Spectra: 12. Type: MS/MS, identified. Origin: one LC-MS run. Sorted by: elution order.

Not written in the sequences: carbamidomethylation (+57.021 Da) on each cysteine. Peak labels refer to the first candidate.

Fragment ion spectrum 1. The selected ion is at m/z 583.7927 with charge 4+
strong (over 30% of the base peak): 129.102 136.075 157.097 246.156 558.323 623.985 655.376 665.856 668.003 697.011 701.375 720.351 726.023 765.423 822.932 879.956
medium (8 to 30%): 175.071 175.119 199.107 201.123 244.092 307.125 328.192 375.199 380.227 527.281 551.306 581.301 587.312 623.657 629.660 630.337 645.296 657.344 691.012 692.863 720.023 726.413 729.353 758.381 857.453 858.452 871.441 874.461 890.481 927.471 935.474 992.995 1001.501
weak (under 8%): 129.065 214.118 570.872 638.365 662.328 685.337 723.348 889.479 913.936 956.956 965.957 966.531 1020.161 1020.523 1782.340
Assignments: y(1) +R = 175.12, y(2) +A = 246.16, y(3) +E = 375.20, y(7) = 874.46, y(9)²⁺ +AR = 551.31, y(11)²⁺ +SA = 630.34, y(12)²⁺ +A = 665.86, y(13)²⁺ +A = 701.38, y(14)²⁺ +K = 765.42, y(15)²⁺ +D = 822.93, y(16)²⁺ +N = 879.96, y(17)³⁺ +Q = 629.66, y(18)²⁺ +D = 1001.50, y(18)³⁺ = 668.00, y(19)³⁺ +S = 697.01, y(20)³⁺ +S = 726.02, b(1) +[+43.0058]-L = 157.10, b(20)³⁺ = 720.02, y(12)-NH3²⁺ = 657.34, y(13)-NH3²⁺ = 692.86, y(16)-NH3²⁺ = 871.44, y(17)-NH3²⁺ = 935.47, y(18)-NH3²⁺ = 993.00, a(1) = 129.10, int. SS = 175.07, int. DQ = 244.09
Ranked matches:
* [+43.0058]-LSSDQNDKAASAAREELKEAR: 0.99
Likely interfering peptide: SGKWEGLVYAPPGKEK (3+), giving y(5) = 558.32, b(6) = 645.30, y(6) = 655.38, y(7) = 726.41, b(7) = 758.38, b(8) = 857.45, y(8) = 889.48

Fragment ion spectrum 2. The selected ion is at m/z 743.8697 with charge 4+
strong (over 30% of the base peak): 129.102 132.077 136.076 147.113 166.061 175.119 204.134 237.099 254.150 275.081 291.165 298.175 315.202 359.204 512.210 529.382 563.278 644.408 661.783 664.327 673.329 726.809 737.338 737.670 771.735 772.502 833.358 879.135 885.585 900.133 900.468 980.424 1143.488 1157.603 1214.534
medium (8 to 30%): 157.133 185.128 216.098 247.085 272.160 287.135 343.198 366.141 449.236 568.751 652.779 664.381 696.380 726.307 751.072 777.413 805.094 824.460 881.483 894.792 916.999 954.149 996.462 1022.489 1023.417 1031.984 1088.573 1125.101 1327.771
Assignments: y(1) +R = 175.12, y(4) +LLK = 529.38, y(5) +D = 644.41, y(6) +K = 772.50, y(7) +L = 885.59, y(11)²⁺ = 696.38, y(13)²⁺ +KQ = 824.46, y(14)²⁺ +N = 881.48, y(15)²⁺ +A = 917.00, y(18)²⁺ +DEV = 1088.57, y(19)³⁺ +H = 771.74, y(23)³⁺ = 900.13, b(2) +NC = 275.08, y(11)-CH4SO²⁺ = 664.38, a(2) = 247.09, int. GQT = 287.14, y(23)³⁺ M+1 = 900.47
Ranked matches:
* NCGQTVHDEVANKQTM[+15.9949]EELKDLLKR: 0.99

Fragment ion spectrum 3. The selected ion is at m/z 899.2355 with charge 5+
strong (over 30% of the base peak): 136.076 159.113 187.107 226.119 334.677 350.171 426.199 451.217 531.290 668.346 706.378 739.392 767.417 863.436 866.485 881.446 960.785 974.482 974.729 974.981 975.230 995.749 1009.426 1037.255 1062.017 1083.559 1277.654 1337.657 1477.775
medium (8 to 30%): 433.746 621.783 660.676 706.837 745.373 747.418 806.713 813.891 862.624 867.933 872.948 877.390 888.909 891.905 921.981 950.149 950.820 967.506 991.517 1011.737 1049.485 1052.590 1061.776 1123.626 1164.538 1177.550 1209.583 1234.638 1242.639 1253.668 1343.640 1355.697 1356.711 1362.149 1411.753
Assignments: y(4) = 531.29, y(5) +H = 668.35, y(5)²⁺ = 334.68, y(6) +V = 767.42, y(7) +V = 866.49, y(7)²⁺ = 433.75, y(9) +SV = 1052.59, y(10) +A = 1123.63, y(13) +PQE = 1477.78, y(13)²⁺ = 739.39, y(16)²⁺ +VEH = 921.98, y(17)³⁺ +H = 660.68, y(19)²⁺ +SV = 1083.56, y(23)²⁺ = 1277.65, y(25)²⁺ +GV = 1355.70, b(2) +SV = 187.11, b(3) +Y = 350.17, b(4) +T = 451.22, b(15)²⁺ = 891.91, b(33)³⁺ = 1209.58, y(11)-H2O = 1234.64, y(15)-H2O²⁺ = 863.44, b(12)-CH4SO = 1337.66, a(2) = 159.11, int. PQ = 226.12, int. PQEA = 426.20, imm. Y = 136.08
Ranked matches:
* SVYTM[+15.9949]PLANHRDDEHGVASMVSVHVEHPQEASVVVHQVER: 0.85

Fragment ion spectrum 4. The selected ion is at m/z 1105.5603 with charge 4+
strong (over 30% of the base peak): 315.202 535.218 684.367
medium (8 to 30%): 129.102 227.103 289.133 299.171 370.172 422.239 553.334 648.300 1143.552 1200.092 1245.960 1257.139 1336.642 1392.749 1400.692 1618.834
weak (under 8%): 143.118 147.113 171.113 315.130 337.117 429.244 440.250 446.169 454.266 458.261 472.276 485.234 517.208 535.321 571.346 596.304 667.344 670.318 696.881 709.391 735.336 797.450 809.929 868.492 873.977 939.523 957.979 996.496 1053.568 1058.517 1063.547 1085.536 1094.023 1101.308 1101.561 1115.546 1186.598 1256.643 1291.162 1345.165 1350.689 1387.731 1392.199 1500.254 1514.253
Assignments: y(1) +K = 147.11, y(3) +PA = 315.20, y(4) +N = 429.24, y(7) +PSA = 684.37, y(8) +I = 797.45, y(9) +A = 868.49, y(10) +A = 939.52, y(11) +N = 1053.57, y(14) +PEL = 1392.75, y(14)²⁺ = 696.88, y(16) +PE = 1618.83, y(16)²⁺ = 809.93, y(17)²⁺ +K = 873.98, b(2) +AV = 171.11, b(3) +Q = 299.17, b(5) +AD = 485.23, b(7) +GQ = 670.32, b(19)²⁺ = 1094.02, b(20)²⁺ +V = 1143.55, b(21)²⁺ +L = 1200.09, b(22)²⁺ +L = 1256.64, b(23)²⁺ +C = 1336.64, b(24)²⁺ +K = 1400.69, y(1)-H2O = 129.10, y(7)-NH3 = 667.34, b(24)-NH3²⁺ = 1392.20, a(2) = 143.12, int. PE = 227.10, int. CK = 289.13, int. QAD = 315.13, int. PSAN = 370.17, int. PELNAA = 596.30, b(22)²⁺ M+1 = 1257.14
Ranked matches:
* AVQADGQVKECYQSHRDTIVLLCKPEPELNAAIPSANPAK selected as M+1: 0.90

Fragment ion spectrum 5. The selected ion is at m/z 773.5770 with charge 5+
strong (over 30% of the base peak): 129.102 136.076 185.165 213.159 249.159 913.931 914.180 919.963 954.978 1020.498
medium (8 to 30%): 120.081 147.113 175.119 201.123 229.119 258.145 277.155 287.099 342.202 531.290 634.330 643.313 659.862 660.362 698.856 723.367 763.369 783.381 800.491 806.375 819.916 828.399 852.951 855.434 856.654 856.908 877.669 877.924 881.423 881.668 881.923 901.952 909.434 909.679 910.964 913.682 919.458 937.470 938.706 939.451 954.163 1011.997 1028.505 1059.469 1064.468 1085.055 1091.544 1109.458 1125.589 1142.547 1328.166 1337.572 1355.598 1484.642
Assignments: y(1) +R = 175.12, y(4) +EQV = 531.29, y(6) +HD = 783.38, y(10)²⁺ = 634.33, y(11)²⁺ +E = 698.86, y(12)²⁺ +E = 763.37, y(13)²⁺ +L = 819.92, y(14)²⁺ +A = 855.43, y(15)²⁺ +Q = 919.46, y(16)²⁺ +A = 954.98, y(17)²⁺ +M = 1020.50, y(18)³⁺ +K = 723.37, b(2) +LV = 213.16, b(3) +E = 342.20, y(15)-NH3²⁺ = 910.96, y(17)-NH3²⁺ = 1012.00, a(2) = 185.17, imm. F = 120.08, imm. Y = 136.08, y(15)²⁺ M+1 = 919.96
Ranked matches:
* LVEVDSSRQQEYDFKMAQALEELRSQHDEQVR: 0.90

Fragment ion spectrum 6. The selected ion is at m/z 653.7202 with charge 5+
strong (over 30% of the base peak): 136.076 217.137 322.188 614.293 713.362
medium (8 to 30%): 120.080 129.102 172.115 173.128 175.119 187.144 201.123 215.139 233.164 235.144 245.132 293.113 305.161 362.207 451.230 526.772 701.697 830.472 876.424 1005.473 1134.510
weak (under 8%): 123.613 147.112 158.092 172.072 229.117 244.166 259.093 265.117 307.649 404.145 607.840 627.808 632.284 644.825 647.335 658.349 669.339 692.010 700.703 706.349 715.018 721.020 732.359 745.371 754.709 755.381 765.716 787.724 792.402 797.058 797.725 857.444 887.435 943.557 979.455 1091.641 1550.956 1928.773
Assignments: y(1) +R = 175.12, y(2) +F = 322.19, y(3) +E = 451.23, y(4) +Y = 614.29, y(4)²⁺ = 307.65, y(5) +V = 713.36, y(8) +EEY = 1134.51, b(2) +MI = 245.13, b(7) = 876.42, b(8) +E = 1005.47, b(20)³⁺ = 797.06, y(1)-NH3 = 158.09, y(2)-NH3 = 305.16, a(2) = 217.14, int. VE-CO = 201.12, int. VE = 229.12, int. EE = 259.09, int. EY-CO = 265.12, int. EY = 293.11, imm. F = 120.08, imm. Y = 136.08
Ranked matches:
* MIM[+15.9949]QDKLEKERNDAKNAVEEYVYEFR: 0.85

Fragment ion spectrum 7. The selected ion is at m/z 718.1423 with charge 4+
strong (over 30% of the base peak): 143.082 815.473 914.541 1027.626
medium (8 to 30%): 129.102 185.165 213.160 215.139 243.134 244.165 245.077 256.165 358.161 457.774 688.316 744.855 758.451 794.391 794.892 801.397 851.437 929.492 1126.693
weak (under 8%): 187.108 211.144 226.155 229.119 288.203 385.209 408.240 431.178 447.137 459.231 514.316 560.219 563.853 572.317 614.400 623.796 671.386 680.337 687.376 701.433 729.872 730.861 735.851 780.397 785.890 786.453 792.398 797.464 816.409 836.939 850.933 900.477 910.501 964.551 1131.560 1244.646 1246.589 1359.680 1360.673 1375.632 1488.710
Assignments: y(2) +PK = 244.17, y(5) +TRI = 614.40, y(6) +S = 701.43, y(7) +G = 758.45, y(8) +G = 815.47, y(8)²⁺ = 408.24, y(9) +V = 914.54, y(9)²⁺ = 457.77, y(10) +L = 1027.63, y(10)²⁺ = 514.32, y(11) +V = 1126.69, y(11)²⁺ = 563.85, b(1) +[+43.0058]-V = 143.08, b(2) +L = 256.17, b(3) +E = 385.21, y(1)-H2O = 129.10, y(2)-H2O = 226.16, y(8)-H2O = 797.46, int. IV-CO = 185.17, int. IP = 211.14, int. IV = 213.16, int. LE-CO = 215.14, int. DL = 229.12, int. LE = 243.13, int. ED = 245.08, int. LED = 358.16, int. DSDL = 431.18, int. EDSD = 447.14
Ranked matches:
* [+43.0058]-VLEDSDLKKSDIDEIVLVGGSTRIPK: 0.90

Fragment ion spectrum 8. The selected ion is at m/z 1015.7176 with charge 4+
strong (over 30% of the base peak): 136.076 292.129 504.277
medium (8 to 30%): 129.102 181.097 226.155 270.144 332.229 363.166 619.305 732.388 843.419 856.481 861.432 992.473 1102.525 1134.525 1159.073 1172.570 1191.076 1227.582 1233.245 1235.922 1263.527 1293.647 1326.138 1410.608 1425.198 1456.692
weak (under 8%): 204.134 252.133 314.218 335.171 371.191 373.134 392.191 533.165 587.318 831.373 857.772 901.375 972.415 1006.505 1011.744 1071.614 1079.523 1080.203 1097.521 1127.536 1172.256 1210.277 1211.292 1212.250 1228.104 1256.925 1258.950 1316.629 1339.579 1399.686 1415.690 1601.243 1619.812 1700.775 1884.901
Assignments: y(2) +GK = 204.13, y(3) +K = 332.23, y(5) +GD = 504.28, y(6) +D = 619.31, y(7) +I = 732.39, y(8) +E = 861.43, y(9) +M = 992.47, y(12) +STL = 1293.65, y(21)²⁺ = 1134.53, y(22)²⁺ +I = 1191.08, y(27)²⁺ = 1456.69, y(30)³⁺ +PKV = 1079.52, y(34)³⁺ = 1233.25, y(35)³⁺ +A = 1256.93, b(3) +AGY = 292.13, b(4) +A = 363.17, b(12) = 1263.53, b(13) +F = 1410.61, y(1)-H2O = 129.10, y(3)-H2O = 314.22, y(8)-H2O = 843.42, y(21)-CH4SO²⁺ = 1102.53, y(22)-CH4SO²⁺ = 1159.07, y(25)-H2O²⁺ = 1316.63, b(16)-H2O²⁺ = 831.37, a(4) = 335.17, int. PK = 226.16, int. PTA-H2O = 252.13, int. PTA = 270.14, int. AGED = 373.13, int. PKVDF = 587.32, imm. Y = 136.08
Ranked matches:
* AGYAGEDCPKVDFPTAIGM[+15.9949]VVERDDGSTLMEIDGDKGK: 0.90

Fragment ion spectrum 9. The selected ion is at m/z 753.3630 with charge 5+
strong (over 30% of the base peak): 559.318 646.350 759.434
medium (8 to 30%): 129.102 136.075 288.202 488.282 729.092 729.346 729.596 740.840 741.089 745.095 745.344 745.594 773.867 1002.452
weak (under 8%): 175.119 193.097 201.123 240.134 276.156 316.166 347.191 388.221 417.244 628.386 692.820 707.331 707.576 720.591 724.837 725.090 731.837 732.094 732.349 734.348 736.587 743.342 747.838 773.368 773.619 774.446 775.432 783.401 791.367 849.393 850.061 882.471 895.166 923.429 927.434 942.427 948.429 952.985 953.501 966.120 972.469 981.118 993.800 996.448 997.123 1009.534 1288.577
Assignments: y(1) +R = 175.12, y(2) +L = 288.20, y(3) +E = 417.24, y(4) +A = 488.28, y(5) +A = 559.32, y(6) +S = 646.35, y(7) +I = 759.43, int. IS = 201.12, imm. Y = 136.08
Ranked matches:
* [+43.0058]-KMKDTDSEEEIREAFRVFDKDGNGYISAAELR: 0.85

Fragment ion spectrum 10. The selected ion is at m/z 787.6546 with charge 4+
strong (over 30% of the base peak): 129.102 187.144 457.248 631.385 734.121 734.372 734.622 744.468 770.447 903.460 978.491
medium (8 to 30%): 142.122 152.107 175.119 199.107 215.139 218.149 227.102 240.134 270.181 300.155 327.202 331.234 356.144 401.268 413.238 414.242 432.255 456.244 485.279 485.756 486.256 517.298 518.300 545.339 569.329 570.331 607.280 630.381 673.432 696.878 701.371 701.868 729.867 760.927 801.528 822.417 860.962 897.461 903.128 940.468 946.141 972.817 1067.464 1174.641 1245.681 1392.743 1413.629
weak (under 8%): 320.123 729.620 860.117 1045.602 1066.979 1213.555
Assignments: y(1) +R = 175.12, y(3) +KE = 432.26, y(4) +L = 545.34, y(5) +K = 673.43, y(6) +K = 801.53, y(6)²⁺ = 401.27, y(8) +ED = 1045.60, y(9) +E = 1174.64, y(10) +A = 1245.68, y(11) +F = 1392.74, y(11)²⁺ = 696.88, y(12)²⁺ +K = 760.93, y(14)²⁺ +AE = 860.96, y(20)³⁺ = 822.42, y(21)³⁺ +I = 860.12, y(22)³⁺ +E = 903.13, y(23)³⁺ +E = 946.14, y(24)³⁺ +P = 978.49, y(24)⁴⁺ = 734.12, b(2) +LT = 215.14, y(3)-H2O = 414.24, a(2) = 187.14, int. PEE = 356.14, y(24)⁴⁺ M+1 = 734.37, y(24)⁴⁺ M+2 = 734.62
Ranked matches:
* LTPEEIERMVNDAEKFAEEDKKLKER: 0.99

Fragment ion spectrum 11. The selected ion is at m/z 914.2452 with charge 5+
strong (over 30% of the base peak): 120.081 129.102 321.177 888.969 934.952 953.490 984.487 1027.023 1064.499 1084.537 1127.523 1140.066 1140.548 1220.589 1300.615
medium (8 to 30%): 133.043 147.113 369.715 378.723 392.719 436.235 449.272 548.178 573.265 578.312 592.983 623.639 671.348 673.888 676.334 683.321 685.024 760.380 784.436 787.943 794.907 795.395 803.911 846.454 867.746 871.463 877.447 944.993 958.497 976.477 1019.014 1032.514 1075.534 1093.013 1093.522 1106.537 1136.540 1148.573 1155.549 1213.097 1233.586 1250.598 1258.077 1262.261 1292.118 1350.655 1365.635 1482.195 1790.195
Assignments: y(1) +K = 147.11, y(3) +SS = 321.18, y(4) +K = 449.27, y(5) +E = 578.31, y(11)²⁺ = 673.89, y(13)²⁺ +LD = 787.94, y(15)²⁺ +SD = 888.97, y(15)³⁺ = 592.98, y(16)²⁺ +E = 953.49, y(17)²⁺ +F = 1027.02, y(17)³⁺ = 685.02, y(18)²⁺ +D = 1084.54, y(19)²⁺ +Q = 1148.57, y(21)²⁺ +GS = 1220.59, y(22)²⁺ +C = 1300.62, y(28)³⁺ = 1106.54, b(5) = 671.35, b(6) +L = 784.44, b(6)²⁺ = 392.72, b(7) +S = 871.46, b(7)²⁺ = 436.24, b(8) +S = 958.50, b(10) +YE = 1250.60, b(11) +D = 1365.64, b(11)²⁺ = 683.32, b(13)²⁺ +KL = 803.91, b(14)²⁺ +F = 877.45, b(15)²⁺ +D = 934.95, b(15)³⁺ = 623.64, b(16)²⁺ +V = 984.49, b(17)²⁺ +C = 1064.50, b(18)²⁺ +G = 1093.01, b(19)²⁺ +S = 1136.54, b(21)²⁺ +QD = 1258.08, y(1)-H2O = 129.10, y(16)-NH3²⁺ = 944.99, y(18)-H2O²⁺ = 1075.53, y(19)-NH3²⁺ = 1140.07, y(22)-NH3²⁺ = 1292.12, b(10)-NH3 = 1233.59, b(13)-H2O²⁺ = 794.91, b(13)-NH3²⁺ = 795.40, b(19)-H2O²⁺ = 1127.52, imm. F = 120.08, imm. C(cam) = 133.04, b(18)²⁺ M+1 = 1093.52
Ranked matches:
* RKEEQLSSYEDKLFDVCGSQDFESDLDRLKEEIEKSSK: 0.99

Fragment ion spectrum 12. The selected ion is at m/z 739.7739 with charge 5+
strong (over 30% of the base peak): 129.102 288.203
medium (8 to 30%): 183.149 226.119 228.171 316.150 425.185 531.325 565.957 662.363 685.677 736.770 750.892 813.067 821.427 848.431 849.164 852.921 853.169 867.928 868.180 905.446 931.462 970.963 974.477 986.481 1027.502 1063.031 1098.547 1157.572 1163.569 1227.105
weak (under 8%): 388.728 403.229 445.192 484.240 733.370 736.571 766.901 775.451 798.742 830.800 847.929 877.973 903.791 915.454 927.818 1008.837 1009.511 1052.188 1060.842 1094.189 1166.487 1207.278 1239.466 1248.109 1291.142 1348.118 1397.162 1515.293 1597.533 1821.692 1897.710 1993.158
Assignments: y(2) +IR = 288.20, y(3) +D = 403.23, y(4) +K = 531.33, y(5) +M = 662.36, y(6) +I = 775.45, y(13)²⁺ = 847.93, y(14)²⁺ +D = 905.45, y(15)²⁺ +M = 970.96, y(16)²⁺ +I = 1027.50, y(17)²⁺ +A = 1063.03, y(18)²⁺ +A = 1098.55, y(20)²⁺ +QE = 1227.11, y(21)²⁺ +K = 1291.14, y(22)³⁺ +K = 903.79, b(2) +KV = 228.17, b(8) = 915.45, b(9) +A = 986.48, b(15)²⁺ = 821.43, b(16)²⁺ +I = 877.97, int. SDL = 316.15, int. SDLE = 445.19, y(13)²⁺ M+1 = 848.43
Ranked matches:
* KVSDLENEAKKQEAAIMDYNRDIEEIMKDIR: 0.99

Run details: Sample origin: Homo sapiens. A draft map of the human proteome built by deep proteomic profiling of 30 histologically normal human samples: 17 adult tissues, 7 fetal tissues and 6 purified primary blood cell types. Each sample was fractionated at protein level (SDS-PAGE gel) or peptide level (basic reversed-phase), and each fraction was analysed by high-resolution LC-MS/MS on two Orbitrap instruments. Sample conditions: clinical group: histologically normal; time: fetal; material: ovary; extract: basic reversed-phase peptide fractionation; method: basic reversed-phase fractionation, LTQ Orbitrap Elite; fraction: 24. Protease used: trypsin. Ion dissociation was performed by HCD.